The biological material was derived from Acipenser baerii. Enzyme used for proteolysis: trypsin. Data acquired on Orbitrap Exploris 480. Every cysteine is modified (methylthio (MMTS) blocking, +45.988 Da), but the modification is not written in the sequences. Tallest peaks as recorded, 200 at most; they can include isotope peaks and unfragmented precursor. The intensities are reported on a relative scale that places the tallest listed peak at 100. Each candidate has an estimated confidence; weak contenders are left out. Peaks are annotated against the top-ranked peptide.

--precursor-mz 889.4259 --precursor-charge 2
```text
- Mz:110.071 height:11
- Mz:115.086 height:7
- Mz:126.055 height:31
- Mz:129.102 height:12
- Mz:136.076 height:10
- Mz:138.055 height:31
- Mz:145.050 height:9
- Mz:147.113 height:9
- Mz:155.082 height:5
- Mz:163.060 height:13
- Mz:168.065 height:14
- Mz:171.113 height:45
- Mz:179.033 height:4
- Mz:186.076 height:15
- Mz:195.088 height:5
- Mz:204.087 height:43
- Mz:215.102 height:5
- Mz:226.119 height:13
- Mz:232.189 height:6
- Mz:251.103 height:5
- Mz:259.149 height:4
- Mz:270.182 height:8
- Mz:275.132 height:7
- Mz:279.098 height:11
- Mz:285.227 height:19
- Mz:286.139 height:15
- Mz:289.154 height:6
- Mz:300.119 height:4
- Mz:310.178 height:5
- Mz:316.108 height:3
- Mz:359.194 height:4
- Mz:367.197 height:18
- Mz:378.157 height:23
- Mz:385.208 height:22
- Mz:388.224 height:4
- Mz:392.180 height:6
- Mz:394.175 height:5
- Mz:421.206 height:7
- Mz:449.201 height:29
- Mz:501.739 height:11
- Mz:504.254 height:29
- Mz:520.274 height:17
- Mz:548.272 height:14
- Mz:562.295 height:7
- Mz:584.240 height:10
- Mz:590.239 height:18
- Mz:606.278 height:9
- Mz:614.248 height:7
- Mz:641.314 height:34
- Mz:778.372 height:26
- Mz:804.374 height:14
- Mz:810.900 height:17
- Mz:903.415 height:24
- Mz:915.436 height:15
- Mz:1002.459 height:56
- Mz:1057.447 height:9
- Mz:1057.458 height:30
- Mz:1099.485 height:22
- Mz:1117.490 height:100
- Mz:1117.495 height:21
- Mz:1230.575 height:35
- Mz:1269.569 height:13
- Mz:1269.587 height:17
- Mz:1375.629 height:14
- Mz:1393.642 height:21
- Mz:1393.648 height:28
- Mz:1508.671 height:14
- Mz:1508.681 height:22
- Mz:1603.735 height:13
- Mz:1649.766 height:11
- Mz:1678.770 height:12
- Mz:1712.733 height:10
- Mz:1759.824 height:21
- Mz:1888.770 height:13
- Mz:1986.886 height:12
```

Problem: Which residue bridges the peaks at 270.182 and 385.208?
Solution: A gap of 115.026 fits aspartate (D), residue mass 115.027.

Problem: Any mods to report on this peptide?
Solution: Yes. Present: deamidation on N7.

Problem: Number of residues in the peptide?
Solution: 15 residues.

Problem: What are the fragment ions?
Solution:
- 147.113: y1 +K
- 310.178: y2 +Y
- 367.197: y3 +G
- 504.254: y4 +H
- 641.314: y5 +H
- 778.372: y6 +H
- 915.436: y7 +H
- 1002.459: y8 +S
- 501.739: y8 2+
- 1117.490: y9 +N(deam)
- 1230.575: y10 +I
- 1393.642: y11 +Y
- 1508.671: y12 +D
- 804.374: y13 2+ +V
- 1678.770: y14 +A
- 171.113: b2 +VA
- 270.182: b3 +V
- 385.208: b4 +D
- 548.272: b5 +Y
- 129.102: y1-H2O
- 1099.485: y9-H2O
- 1375.629: y11-H2O
- 520.274: a5
- 195.088: int HG
- 215.102: int VD
- 251.103: int DY-CO
- 279.098: int DY
- 286.139: int AVD
- 392.180: int DYI
- 449.201: int AVDY
- 110.071: immonium H
- 136.076: immonium Y

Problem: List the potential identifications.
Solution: VAVDYIN(deam)SHHHHGYK
Chance of being right: 99%